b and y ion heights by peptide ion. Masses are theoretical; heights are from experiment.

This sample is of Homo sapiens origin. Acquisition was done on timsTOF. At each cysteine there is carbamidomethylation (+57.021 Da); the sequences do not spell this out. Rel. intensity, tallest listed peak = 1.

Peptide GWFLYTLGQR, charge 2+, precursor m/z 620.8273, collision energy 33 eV
mass=244.108, height=0.85 b2; mass=360.199, height=1.00 y3;
mass=391.176, height=0.46 b3; mass=473.283, height=0.44 y4;
mass=504.261, height=0.37 b4; mass=574.331, height=0.15 y5;
mass=737.394, height=0.91 y6; mass=768.372, height=0.39 b6;
mass=850.478, height=0.53 y7; mass=997.547, height=0.23 y8

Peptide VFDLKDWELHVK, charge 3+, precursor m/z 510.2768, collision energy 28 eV
mass=625.367, height=0.92 y5; mass=641.843, height=0.59 y10²⁺;
mass=718.377, height=0.68 b6; mass=811.446, height=0.93 y6;
mass=926.473, height=1.00 y7; mass=1054.568, height=0.99 y8

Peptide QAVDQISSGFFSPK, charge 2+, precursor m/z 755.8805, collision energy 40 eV
mass=244.166, height=0.70 y2; mass=331.198, height=0.90 y3;
mass=414.198, height=0.38 b4; mass=542.257, height=0.50 b5;
mass=682.356, height=0.24 y6; mass=856.420, height=1.00 y8;
mass=969.504, height=0.28 y9; mass=1097.563, height=0.10 y10;
mass=1212.589, height=0.08 y11

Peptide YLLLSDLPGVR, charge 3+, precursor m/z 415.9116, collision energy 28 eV
mass=214.634, height=0.13 y4²⁺; mass=271.176, height=0.09 y5²⁺;
mass=274.187, height=0.13 y2; mass=331.209, height=0.30 y3;
mass=428.262, height=1.00 y4; mass=541.346, height=0.12 y5;
mass=590.355, height=0.10 b5; mass=656.373, height=0.07 y6;
mass=705.382, height=0.20 b6; mass=818.466, height=0.11 b7

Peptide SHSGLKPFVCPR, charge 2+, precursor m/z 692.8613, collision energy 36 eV
mass=272.172, height=0.69 y2; mass=312.130, height=0.62 b3;
mass=369.152, height=0.56 b4; mass=432.202, height=0.83 y3;
mass=482.236, height=0.73 b5; mass=610.331, height=0.78 b6;
mass=678.339, height=0.77 y5; mass=775.392, height=1.00 y6;
mass=903.487, height=0.32 y7; mass=1016.571, height=0.27 y8;
mass=1073.592, height=0.83 y9; mass=1113.551, height=0.37 b10;
mass=1160.625, height=0.19 y10